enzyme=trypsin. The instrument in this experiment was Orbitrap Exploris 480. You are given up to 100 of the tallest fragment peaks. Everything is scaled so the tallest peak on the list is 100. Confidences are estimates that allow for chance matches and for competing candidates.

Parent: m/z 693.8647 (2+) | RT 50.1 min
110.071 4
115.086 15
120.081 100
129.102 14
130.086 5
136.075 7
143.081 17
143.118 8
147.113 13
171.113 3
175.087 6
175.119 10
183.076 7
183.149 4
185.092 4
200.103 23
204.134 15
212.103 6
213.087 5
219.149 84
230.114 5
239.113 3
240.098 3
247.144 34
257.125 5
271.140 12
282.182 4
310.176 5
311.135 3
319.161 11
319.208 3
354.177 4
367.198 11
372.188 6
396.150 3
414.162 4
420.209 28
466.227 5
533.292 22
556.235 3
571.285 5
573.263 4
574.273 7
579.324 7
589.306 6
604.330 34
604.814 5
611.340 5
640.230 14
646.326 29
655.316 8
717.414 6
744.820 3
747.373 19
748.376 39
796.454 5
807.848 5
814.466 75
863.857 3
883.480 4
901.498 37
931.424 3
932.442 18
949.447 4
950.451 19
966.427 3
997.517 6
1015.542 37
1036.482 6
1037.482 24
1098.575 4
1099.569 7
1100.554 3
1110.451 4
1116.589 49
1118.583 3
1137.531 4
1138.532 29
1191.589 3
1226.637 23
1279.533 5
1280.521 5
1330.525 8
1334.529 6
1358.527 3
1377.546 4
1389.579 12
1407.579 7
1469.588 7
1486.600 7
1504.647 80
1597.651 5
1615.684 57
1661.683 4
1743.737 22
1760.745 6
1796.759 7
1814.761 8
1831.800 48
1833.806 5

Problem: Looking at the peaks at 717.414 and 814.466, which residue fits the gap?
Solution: A difference of 97.052 is observed; it matches proline (P), residue mass 97.053.

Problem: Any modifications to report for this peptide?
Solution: No, none.

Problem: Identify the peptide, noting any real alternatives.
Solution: AAQTNSPIALTDGK (confident, 99%)

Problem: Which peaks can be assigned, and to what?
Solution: {"115.086": "a(2)", "129.102": "y(1)-H2O", "130.086": "y(1)-NH3", "143.081": "b(2)", "147.113": "y(1)", "204.134": "y(2)", "271.140": "b(3)", "282.182": "int(PIA)", "319.161": "y(3)", "354.177": "b(4)-H2O", "372.188": "b(4)", "420.209": "y(4)", "533.292": "y(5)", "556.235": "b(6)-NH3", "573.263": "b(6)", "604.330": "y(6)", "611.340": "int(PIALTD)", "717.414": "y(7)", "796.454": "y(8)-H2O", "814.466": "y(8)", "883.480": "y(9)-H2O", "901.498": "y(9)", "1015.542": "y(10)", "1098.575": "y(11)-H2O", "1099.569": "y(11)-NH3", "1116.589": "y(11)", "1226.637": "y(12)-H2O"}

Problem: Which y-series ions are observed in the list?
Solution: y1, y2, y3, y4, y5, y6, y7, y8, y9, y10 and y11.

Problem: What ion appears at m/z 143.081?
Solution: The peak at m/z 143.081 belongs to b(2), i.e. the first 2 residues (AA), charge 1+.

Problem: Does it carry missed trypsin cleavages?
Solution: None were missed.